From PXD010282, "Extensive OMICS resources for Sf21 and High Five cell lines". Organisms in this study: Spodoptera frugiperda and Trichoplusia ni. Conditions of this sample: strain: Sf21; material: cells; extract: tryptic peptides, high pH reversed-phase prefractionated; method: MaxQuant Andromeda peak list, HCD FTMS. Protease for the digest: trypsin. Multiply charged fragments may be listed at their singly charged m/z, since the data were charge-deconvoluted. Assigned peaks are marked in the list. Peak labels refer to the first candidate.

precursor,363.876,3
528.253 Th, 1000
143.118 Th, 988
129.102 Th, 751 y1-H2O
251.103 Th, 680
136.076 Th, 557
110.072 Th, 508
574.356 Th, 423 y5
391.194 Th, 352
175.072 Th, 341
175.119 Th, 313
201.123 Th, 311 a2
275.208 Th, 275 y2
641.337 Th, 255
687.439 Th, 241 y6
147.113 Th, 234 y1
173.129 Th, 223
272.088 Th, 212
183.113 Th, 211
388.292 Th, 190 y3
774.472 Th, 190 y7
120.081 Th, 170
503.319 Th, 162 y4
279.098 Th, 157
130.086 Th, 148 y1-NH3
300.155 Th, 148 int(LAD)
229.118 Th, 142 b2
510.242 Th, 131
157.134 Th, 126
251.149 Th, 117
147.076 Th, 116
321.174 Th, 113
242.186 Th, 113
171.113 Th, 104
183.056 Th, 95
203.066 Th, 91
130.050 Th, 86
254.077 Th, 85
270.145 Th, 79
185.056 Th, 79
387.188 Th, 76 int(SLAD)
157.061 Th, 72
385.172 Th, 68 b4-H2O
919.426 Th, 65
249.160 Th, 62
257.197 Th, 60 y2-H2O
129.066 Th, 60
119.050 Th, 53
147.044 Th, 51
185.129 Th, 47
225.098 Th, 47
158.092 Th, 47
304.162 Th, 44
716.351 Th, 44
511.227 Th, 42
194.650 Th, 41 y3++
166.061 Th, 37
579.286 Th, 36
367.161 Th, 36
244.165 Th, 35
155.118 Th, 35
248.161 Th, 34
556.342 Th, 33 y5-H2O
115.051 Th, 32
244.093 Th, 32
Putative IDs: {"LDSSLADIKK": "95%"}
Mods: none | Elemental formula: C47H84N12O17 | Theoretical neutral mass: 1088.6077 Da | Share of listed intensity explained: 30% | Bonds covered: 8 of 9 | Neutral mass: 1088.606 Da | Stretches of unproven order: L1-D2